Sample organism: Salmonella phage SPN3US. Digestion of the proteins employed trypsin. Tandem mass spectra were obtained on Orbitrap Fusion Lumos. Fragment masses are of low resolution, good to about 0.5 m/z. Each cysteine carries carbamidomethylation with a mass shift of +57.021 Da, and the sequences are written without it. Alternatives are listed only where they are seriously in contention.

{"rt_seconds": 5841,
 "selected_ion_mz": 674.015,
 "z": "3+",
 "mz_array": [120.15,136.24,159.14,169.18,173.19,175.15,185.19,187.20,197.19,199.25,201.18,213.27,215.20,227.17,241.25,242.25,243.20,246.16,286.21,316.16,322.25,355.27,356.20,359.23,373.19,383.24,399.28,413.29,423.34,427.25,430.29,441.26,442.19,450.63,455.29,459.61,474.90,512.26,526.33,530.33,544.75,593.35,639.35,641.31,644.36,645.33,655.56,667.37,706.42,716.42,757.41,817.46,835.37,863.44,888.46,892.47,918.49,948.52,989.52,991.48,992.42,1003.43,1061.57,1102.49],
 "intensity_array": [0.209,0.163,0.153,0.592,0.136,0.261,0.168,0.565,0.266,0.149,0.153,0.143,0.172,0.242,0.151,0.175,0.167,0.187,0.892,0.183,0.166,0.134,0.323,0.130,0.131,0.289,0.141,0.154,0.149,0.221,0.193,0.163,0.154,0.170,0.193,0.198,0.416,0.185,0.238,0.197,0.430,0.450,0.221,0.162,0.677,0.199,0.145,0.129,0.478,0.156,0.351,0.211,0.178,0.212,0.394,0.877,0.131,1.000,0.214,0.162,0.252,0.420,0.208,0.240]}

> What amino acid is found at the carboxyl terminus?
R = arginine.

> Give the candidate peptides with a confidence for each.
{"QNFLNSLTVDMLNQNLR": 0.99}

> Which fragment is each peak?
[(644.36, "y5"), (1003.43, "y8"), (888.46, "y7"), (757.41, "y6"), (175.15, "y1"), (1102.49, "y9"), (817.46, "b7"), (120.15, "F immonium"), (645.33, "y5 M+1"), (530.33, "y4"), (512.26, "y4-H2O"), (215.20, "a2"), (918.49, "b8")]

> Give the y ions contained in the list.
y1, y4, y5, y6, y7, y8 and y9.